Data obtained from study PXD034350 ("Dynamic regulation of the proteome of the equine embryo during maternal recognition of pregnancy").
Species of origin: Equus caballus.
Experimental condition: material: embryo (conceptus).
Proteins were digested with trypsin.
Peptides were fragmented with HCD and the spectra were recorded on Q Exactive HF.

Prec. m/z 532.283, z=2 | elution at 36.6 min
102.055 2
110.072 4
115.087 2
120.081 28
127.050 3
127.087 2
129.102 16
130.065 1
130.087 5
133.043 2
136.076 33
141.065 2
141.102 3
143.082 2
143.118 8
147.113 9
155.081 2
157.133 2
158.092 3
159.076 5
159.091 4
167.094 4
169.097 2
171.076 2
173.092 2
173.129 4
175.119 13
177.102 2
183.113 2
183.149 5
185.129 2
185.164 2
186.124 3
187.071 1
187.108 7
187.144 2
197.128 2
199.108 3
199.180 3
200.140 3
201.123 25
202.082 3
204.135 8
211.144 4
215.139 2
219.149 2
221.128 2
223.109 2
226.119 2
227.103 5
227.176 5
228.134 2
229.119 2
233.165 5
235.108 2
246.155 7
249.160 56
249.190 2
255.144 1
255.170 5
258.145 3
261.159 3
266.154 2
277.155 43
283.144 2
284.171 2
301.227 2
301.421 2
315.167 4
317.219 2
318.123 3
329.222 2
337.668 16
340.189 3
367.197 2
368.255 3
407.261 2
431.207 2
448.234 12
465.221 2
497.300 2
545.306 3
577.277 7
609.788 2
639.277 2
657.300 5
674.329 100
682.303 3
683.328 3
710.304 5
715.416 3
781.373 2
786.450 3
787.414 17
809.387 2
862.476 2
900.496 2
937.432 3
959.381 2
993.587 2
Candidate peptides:
* YLIPELC[+57.0215]R	99%
Mods: carbamidomethylation on C7
Calculated monoisotopic mass: 1062.5532 Da
Intensity explained: 55%
Measured neutral mass: 1062.551 Da
Peak annotations: 175.119 y1, 448.234 y3, 577.277 y4, 674.329 y5, 337.668 y5^2+, 787.414 y6, 900.496 y7, 277.155 b2, 158.092 y1-NH3, 318.123 y2-NH3, 431.207 y3-NH3, 657.300 y5-NH3, 249.160 a2, 183.149 int(IP-CO), 199.108 int(PE-CO), 199.180 int(LI-CO), 211.144 int(IP), 227.103 int(PE), 227.176 int(LI), 340.189 int(IPE), 102.055 immonium E, 133.043 immonium C(cam), 136.076 immonium Y